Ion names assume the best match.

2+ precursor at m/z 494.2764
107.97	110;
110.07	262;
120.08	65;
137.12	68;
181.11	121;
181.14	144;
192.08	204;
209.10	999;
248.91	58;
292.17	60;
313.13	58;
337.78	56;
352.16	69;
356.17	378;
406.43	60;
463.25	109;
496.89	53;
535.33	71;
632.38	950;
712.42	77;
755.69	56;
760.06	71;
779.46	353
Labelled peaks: y1 181.14; y5 535.33; y6 632.38; y7 779.46; b2 209.10; b3 356.17; a2 181.11; Imm-H 110.07; Imm-F 120.08
First choice: AHFPGPVTR[Label:13C(6)] - 99%
Modifications: a heavy SILAC label on R9
Molecular formula: C39[13C]6H68N14O11
Calculated monoisotopic mass: 986.5393 Da
Error: -1.1 ppm
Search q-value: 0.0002
Observed mass: 986.538 Da

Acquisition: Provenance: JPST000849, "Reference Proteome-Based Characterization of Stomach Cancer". Source species: Homo sapiens. Experimental condition: strain: SNU-1; material: cells; health: stomach cancer; fraction: fraction 7. Protein digestion was performed with trypsin. Spectra were recorded on Q Exactive using HCD fragmentation.